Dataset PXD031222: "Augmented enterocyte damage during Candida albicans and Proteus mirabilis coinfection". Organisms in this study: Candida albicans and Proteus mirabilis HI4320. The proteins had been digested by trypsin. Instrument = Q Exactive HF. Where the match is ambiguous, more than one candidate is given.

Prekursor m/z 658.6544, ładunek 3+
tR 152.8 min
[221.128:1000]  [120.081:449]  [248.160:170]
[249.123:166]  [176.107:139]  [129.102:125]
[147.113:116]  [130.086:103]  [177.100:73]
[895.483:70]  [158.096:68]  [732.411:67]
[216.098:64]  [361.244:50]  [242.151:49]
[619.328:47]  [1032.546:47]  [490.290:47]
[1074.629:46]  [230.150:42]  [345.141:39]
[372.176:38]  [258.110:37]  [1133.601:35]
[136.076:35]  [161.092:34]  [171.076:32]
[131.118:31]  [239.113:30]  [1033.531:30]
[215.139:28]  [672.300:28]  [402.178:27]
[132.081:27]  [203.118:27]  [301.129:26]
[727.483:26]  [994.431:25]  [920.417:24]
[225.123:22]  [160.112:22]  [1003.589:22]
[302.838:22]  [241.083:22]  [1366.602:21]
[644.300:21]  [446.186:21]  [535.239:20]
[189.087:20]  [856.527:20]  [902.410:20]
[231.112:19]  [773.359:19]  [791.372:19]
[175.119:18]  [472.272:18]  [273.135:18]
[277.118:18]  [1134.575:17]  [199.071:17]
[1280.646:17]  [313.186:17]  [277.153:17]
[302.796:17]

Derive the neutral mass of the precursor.
1972.941 Da, which is the difference m/z − 1.00728 multiplied by 3.

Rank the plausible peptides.
TFTSQEFTHYLEELTK, probability 99%

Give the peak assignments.
221.128 is a2, 120.081 is F immonium, 248.160 is y2, 249.123 is b2, 129.102 is y1-H2O, 147.113 is y1, 130.086 is y1-NH3, 895.483 is y7, 732.411 is y6, 216.098 is internal-SQ, 361.244 is y3, 619.328 is y5, 1032.546 is y8, 490.290 is y4, 230.150 is y2-H2O, 345.141 is internal-SQE, 372.176 is internal-LEE, 258.110 is internal-QE, 1133.601 is y9, 136.076 is Y immonium, 161.092 is internal-TS-CO, 171.076 is internal-TS-H2O, 239.113 is internal-TH, 215.139 is internal-LT, 402.178 is internal-THY, 301.129 is internal-HY, 446.186 is internal-TSQE, 535.239 is internal-YLEE, 189.087 is internal-TS, 231.112 is b2-H2O, 472.272 is y4-H2O, 273.135 is internal-HY-CO, 277.118 is internal-EF, 1280.646 is y10, 277.153 is internal-YL
Probably mixed in: LQAFEGVVIAIR, 2+, precursor 658.39. Ions: 175.119 is y1, 242.151 is b2, 313.186 is b3, 727.483 is y7, 856.527 is y8, 1003.589 is y9, 1074.629 is y10